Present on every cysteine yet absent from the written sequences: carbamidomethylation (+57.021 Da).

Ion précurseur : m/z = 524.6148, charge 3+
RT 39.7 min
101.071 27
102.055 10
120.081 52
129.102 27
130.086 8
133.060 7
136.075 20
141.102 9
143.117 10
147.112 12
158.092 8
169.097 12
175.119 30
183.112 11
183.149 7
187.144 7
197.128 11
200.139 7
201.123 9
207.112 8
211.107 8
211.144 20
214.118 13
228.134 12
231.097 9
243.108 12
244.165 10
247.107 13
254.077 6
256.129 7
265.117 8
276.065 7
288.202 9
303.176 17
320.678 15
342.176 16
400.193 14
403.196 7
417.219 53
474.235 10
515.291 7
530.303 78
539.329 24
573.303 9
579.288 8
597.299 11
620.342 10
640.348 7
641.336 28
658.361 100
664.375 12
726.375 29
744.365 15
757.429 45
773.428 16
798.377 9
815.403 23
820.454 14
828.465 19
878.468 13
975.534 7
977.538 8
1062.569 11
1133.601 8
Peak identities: y(1) at 175.12 | y(3) at 303.18 | y(4) at 417.22 | y(5) at 530.30 | y(6) at 658.36 | y(7) at 757.43 | y(8) at 828.47 | y(9) at 975.53 | y(10) at 1062.57 | y(11) at 1133.60 | b(2) at 214.12 | b(3) at 342.18 | b(6) at 597.30 | b(7) at 744.37 | b(8) at 815.40 | y(1)-NH3 at 158.09 | y(4)-NH3 at 400.19 | y(6)-NH3 at 641.34 | b(6)-H2O at 579.29 | b(8)-NH3 at 798.38 | int. PA-CO at 141.10 | int. PA at 169.10 | int. VQ-CO at 200.14 | int. VQ at 228.13 | int. NQ at 243.11 | int. PAS at 256.13 | int. PASF at 403.20 | int. PASFA at 474.24 | int. PASFAV at 573.30 | immonium Q at 101.07 | immonium F at 120.08
Peptide call: VNQPASFAVQLNGAR (confidence 0.99)
Chemical formula: C68H110N22O21 | Precursor mass error: +0.6 ppm | Matched intensity: 63% | Backbone bonds with an ion: 12 of 14 | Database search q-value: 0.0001 | Protein match: Filamin-C (FLNC, Q14315) | Protein positions: 2423-2437 | Species: Homo sapiens | Measured neutral mass: 1570.823 Da

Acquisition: Sample origin: Homo sapiens. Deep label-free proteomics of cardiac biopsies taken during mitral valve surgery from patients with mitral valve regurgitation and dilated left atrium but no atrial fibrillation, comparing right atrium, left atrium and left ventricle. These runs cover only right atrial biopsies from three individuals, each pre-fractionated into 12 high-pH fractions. Sample conditions: material: right atrium biopsy; clinical group: mitral valve regurgitation; fraction: 12. The proteins were cleaved with trypsin. Mass spectrometer Q Exactive, fragmentation HCD.